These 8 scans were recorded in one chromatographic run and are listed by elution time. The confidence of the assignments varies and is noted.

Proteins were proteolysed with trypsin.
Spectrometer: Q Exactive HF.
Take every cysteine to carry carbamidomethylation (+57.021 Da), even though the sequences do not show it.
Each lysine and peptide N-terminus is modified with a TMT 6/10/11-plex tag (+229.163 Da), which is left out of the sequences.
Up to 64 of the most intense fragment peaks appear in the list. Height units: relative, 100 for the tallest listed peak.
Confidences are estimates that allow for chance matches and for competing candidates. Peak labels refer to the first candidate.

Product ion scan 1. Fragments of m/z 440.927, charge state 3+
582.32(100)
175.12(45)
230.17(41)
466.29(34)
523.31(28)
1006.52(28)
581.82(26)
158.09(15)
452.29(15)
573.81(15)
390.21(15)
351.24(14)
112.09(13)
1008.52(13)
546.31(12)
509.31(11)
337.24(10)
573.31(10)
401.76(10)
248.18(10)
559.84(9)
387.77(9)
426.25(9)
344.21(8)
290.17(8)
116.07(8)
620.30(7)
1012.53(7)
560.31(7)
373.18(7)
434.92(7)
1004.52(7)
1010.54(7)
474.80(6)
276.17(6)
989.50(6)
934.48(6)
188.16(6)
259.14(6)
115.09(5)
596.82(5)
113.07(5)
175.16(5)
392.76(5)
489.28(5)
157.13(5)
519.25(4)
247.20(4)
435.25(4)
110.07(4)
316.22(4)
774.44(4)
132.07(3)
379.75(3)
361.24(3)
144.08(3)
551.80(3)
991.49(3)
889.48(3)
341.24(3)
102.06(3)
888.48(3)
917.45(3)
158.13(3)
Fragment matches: {"102.06": "imm E", "112.09": "imm R-NH3", "158.09": "y1-NH3", "175.12": "y1", "230.17": "tag ion", "259.14": "y2-NH3", "276.17": "y2", "316.22": "a1", "344.21": "b1", "351.24": "b2++", "373.18": "y3-NH3", "390.21": "y3", "392.76": "b3-H2O++", "401.76": "b3++", "434.92": "precursor-H2O+++", "435.25": "precursor-NH3+++", "466.29": "b4++", "489.28": "y6++", "519.25": "y4", "523.31": "b5++", "620.30": "y5"}
Suggested sequence: NKTENTR
Chance of being right: 0.99
PTMs: only the fixed ones
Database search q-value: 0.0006
Measured neutral mass: 1319.759 Da

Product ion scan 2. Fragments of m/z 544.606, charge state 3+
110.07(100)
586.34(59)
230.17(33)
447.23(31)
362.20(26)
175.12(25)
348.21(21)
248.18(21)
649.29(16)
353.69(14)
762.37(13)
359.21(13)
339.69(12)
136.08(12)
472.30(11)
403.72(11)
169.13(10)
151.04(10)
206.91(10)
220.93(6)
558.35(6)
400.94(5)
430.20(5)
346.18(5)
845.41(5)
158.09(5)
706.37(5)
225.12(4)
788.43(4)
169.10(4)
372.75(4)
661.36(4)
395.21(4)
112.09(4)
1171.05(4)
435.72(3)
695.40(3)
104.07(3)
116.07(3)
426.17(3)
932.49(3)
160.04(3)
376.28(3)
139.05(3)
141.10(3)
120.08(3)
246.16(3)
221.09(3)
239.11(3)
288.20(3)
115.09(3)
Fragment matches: {"110.07": "imm H", "112.09": "imm R-NH3", "158.09": "y1-NH3", "175.12": "y1", "230.17": "tag ion", "346.18": "y3", "353.69": "b4-NH3++", "359.21": "b1", "362.20": "b4++", "430.20": "y4-NH3", "435.72": "b5++", "447.23": "y4", "472.30": "b2", "558.35": "a3", "586.34": "b3", "649.29": "y6", "706.37": "b4-NH3", "762.37": "y7", "845.41": "y8-CH4SO"}
Suggested sequence: ELNHM[Oxidation]LSDTGNR
Chance of being right: 0.99
PTMs: oxidation on M5
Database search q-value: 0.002
Measured neutral mass: 1630.796 Da

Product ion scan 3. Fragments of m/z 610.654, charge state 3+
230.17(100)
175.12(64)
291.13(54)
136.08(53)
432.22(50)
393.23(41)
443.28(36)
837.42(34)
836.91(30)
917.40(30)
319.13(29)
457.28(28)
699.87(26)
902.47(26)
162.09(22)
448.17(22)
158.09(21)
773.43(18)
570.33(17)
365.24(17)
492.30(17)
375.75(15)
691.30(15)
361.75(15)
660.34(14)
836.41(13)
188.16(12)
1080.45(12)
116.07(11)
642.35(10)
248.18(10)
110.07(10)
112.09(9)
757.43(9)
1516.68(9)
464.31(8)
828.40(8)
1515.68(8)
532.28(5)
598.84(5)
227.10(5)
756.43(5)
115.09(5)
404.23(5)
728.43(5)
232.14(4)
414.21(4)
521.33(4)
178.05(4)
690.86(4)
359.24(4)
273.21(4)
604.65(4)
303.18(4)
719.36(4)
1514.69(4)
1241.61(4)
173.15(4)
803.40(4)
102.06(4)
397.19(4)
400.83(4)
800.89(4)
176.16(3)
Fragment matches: {"102.06": "imm E", "112.09": "imm R-NH3", "136.08": "imm Y", "158.09": "y1-NH3", "175.12": "y1", "227.10": "internal PE", "230.17": "tag ion", "365.24": "a1", "375.75": "b2++", "393.23": "b1", "414.21": "y3-H2O", "432.22": "y3", "457.28": "b3++", "521.33": "internal KY", "570.33": "b5++", "598.84": "b6++", "604.65": "precursor-H2O+++", "642.35": "b7++", "690.86": "b8-H2O++", "691.30": "y6", "699.87": "b8++", "719.36": "y10++", "917.40": "y8", "1080.45": "y9"}
Suggested sequence: YKYPEGSDQER
Chance of being right: 0.99
PTMs: only the fixed ones
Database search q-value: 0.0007
Measured neutral mass: 1828.940 Da

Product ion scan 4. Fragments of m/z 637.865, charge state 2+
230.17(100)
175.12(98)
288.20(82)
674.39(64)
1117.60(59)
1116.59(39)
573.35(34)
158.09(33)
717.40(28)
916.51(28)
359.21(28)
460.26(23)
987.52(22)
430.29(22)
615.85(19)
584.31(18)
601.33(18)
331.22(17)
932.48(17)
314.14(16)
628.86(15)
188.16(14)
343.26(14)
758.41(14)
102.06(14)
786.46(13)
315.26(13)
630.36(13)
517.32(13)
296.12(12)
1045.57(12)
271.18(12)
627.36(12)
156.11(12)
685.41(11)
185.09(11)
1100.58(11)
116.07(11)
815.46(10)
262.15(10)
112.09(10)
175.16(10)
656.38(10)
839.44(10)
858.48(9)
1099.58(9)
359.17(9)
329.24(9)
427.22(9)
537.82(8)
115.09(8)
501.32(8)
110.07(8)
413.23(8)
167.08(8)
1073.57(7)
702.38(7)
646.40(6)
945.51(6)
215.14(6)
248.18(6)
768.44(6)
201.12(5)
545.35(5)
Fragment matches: {"102.06": "imm E", "112.09": "imm R-NH3", "158.09": "y1-NH3", "167.08": "internal PS-H2O", "175.12": "y1", "185.09": "internal PS", "215.14": "internal TL", "230.17": "tag ion", "271.18": "y2-NH3", "288.20": "y2", "296.12": "internal PSE-H2O", "314.14": "internal PSE", "331.22": "a1", "359.21": "b1", "427.22": "internal PSEL", "460.26": "b2", "545.35": "a3", "573.35": "b3", "584.31": "y5-NH3", "601.33": "y5", "628.86": "precursor-H2O++", "646.40": "a4", "656.38": "b4-H2O", "674.39": "b4", "702.38": "y6", "815.46": "y7", "858.48": "b6", "916.51": "y8", "987.52": "b7"}
Suggested sequence: ETLTPSELR
Chance of being right: 0.95
PTMs: only the fixed ones
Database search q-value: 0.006
Measured neutral mass: 1273.715 Da
Likely co-fragmented peptide: LSSPATLNSR (2+, m/z 637.87): y2 262.15, b2 430.29, b3 517.32, b5 685.41, y7 758.41, b6 786.46, y9 932.48

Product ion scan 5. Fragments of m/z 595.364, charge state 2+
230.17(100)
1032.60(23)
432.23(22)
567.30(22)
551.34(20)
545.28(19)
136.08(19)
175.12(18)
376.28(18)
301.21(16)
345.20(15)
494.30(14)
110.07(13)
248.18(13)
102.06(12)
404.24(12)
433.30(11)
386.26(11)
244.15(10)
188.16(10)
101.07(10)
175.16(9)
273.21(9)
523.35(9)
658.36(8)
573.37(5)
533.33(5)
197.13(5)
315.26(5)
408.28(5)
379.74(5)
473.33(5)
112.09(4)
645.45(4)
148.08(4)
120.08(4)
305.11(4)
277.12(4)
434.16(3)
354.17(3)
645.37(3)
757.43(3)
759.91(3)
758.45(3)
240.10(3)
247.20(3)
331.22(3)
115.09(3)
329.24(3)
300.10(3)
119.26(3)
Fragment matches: {"102.06": "imm E", "230.17": "tag ion", "273.21": "a1", "301.21": "b1", "376.28": "y1", "433.30": "y2", "545.28": "b3", "645.45": "y4", "658.36": "b4", "757.43": "b5"}
Suggested sequence: AEDLVGK
Chance of being right: 0.70
Measured neutral mass: 1188.713 Da

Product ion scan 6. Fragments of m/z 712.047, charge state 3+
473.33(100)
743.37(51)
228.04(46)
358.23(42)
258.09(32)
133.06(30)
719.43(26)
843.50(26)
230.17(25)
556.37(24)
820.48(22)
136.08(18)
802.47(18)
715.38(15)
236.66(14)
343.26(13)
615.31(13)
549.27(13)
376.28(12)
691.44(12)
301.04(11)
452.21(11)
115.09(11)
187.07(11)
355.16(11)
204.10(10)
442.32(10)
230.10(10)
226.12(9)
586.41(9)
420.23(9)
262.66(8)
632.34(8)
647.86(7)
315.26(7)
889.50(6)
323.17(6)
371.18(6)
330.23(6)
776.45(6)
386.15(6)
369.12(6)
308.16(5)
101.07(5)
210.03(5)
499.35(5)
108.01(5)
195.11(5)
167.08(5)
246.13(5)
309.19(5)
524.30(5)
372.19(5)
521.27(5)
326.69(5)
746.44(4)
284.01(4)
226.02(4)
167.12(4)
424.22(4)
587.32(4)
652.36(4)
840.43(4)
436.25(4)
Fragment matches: {"101.07": "imm Q", "230.17": "tag ion", "323.17": "internal QPP", "330.23": "a1", "355.16": "internal PQE", "358.23": "b1", "371.18": "internal PCI", "376.28": "y1", "386.15": "internal PCQ", "420.23": "internal QPPP", "452.21": "internal PPQE", "473.33": "y2", "549.27": "internal PPPQE", "586.41": "y3", "587.32": "a3", "615.31": "b3", "647.86": "y9++", "715.38": "a4", "743.37": "b4", "746.44": "y4", "840.43": "b5", "843.50": "y5"}
Suggested sequence: QPCQPPPQEPCIPK
Chance of being right: 0.99
PTMs: only the fixed ones
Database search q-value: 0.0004
Measured neutral mass: 2133.119 Da

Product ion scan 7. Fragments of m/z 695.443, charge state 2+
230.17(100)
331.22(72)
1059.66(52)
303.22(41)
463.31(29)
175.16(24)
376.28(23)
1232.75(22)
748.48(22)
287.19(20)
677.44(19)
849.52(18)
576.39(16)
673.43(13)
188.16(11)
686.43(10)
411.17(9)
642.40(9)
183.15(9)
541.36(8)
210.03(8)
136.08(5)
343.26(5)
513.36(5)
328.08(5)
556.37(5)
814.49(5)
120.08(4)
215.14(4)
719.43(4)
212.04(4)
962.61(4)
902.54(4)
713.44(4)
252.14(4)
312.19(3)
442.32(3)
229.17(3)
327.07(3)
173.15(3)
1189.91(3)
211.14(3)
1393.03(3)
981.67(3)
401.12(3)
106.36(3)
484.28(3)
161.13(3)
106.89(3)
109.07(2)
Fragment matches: {"183.15": "internal PL-CO", "211.14": "internal PL", "215.14": "internal LT", "230.17": "tag ion", "303.22": "a1", "312.19": "internal PLT", "331.22": "b1", "376.28": "y1", "463.31": "y2", "484.28": "internal PLTAT", "513.36": "a3", "541.36": "b3", "576.39": "y3", "642.40": "b4", "677.44": "y4", "686.43": "precursor-H2O++", "713.44": "b5", "748.48": "y5", "814.49": "b6", "849.52": "y6", "962.61": "y7", "1059.66": "y8"}
Suggested sequence: TPLTATLSK
Chance of being right: 0.99
PTMs: only the fixed ones
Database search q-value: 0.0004
Measured neutral mass: 1388.871 Da

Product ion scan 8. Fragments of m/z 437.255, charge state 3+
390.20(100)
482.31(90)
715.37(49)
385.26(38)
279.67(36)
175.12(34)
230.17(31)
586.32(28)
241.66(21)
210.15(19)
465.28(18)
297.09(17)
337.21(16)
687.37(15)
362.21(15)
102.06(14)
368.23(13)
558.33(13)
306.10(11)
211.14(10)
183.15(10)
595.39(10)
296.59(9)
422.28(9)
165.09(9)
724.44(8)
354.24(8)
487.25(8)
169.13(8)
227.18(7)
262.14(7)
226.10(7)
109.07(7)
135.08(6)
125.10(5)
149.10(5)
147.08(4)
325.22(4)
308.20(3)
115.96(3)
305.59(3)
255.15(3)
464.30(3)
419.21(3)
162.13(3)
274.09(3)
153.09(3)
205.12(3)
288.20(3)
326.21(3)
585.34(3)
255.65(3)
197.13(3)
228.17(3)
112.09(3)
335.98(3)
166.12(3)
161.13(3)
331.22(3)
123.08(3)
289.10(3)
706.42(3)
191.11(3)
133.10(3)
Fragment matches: {"102.06": "imm E", "112.09": "imm R-NH3", "169.13": "internal PV-CO", "175.12": "y1", "183.15": "internal IP-CO", "197.13": "internal PV", "211.14": "internal IP", "230.17": "tag ion", "241.66": "y4++", "288.20": "y2", "308.20": "internal IPP", "362.21": "a1", "368.23": "y3-NH3", "385.26": "y3", "390.20": "b1", "464.30": "y4-H2O", "465.28": "y4-NH3", "482.31": "y4", "487.25": "b2", "558.33": "a3", "586.32": "b3", "595.39": "y5", "687.37": "a4", "706.42": "y6-H2O", "715.37": "b4", "724.44": "y6"}
Suggested sequence: CPVEIPPIR
Chance of being right: 0.99
PTMs: only the fixed ones
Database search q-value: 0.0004
Measured neutral mass: 1308.743 Da